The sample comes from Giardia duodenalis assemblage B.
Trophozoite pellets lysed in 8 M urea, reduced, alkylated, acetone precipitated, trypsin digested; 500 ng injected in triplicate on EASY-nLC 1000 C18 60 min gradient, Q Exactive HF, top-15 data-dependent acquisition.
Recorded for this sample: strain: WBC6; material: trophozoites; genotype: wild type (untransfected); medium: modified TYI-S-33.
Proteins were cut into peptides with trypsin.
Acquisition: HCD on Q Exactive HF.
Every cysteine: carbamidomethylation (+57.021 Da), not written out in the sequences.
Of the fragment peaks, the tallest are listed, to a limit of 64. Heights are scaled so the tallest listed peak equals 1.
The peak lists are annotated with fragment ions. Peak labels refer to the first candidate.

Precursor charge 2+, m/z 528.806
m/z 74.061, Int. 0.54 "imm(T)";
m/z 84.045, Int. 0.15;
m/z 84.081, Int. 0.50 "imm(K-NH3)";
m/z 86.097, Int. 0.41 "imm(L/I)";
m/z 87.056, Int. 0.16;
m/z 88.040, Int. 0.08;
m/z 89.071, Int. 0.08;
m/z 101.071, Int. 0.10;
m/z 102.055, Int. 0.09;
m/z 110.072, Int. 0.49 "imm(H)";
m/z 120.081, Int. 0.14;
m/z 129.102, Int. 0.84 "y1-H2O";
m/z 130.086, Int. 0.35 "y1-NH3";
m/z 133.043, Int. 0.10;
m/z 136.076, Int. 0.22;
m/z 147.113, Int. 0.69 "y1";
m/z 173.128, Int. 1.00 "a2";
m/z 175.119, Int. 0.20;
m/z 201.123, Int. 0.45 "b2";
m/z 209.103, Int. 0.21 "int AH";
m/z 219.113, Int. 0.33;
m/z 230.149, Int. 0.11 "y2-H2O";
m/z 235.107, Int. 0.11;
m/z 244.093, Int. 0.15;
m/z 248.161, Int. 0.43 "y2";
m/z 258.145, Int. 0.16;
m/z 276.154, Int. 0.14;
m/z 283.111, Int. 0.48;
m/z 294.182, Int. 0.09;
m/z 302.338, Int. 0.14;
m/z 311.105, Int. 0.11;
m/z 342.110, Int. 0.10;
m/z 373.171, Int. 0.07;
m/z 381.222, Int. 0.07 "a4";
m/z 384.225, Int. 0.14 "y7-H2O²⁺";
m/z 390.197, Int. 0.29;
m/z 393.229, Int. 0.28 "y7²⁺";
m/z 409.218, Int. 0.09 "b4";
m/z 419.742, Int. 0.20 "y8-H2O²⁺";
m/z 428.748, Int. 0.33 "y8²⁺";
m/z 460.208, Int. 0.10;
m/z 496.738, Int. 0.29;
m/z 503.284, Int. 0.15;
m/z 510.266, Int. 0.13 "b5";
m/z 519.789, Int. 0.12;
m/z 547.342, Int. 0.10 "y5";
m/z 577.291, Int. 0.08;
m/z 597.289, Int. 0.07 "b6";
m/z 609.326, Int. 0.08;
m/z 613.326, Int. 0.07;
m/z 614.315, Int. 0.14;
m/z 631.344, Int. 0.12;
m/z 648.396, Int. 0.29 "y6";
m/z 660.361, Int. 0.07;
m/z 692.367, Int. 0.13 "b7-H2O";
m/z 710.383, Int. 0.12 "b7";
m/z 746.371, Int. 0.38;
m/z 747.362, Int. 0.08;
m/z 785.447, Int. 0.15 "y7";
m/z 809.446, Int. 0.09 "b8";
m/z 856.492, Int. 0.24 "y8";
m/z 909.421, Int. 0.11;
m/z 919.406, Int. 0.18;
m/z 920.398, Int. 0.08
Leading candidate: SIAHTSLVTK
Estimated confidence: very strong
Matched intensity: 60% | Bonds covered: 8 of 9 | Residues whose order the peaks leave open: S1-I2
Probable second peptide in the scan: M[Oxidation]YDQLNEK (2+), giving y2 at 276.154, b2 at 311.105, y3 at 390.197, y4 at 503.284, y5 at 631.344, y6 at 746.371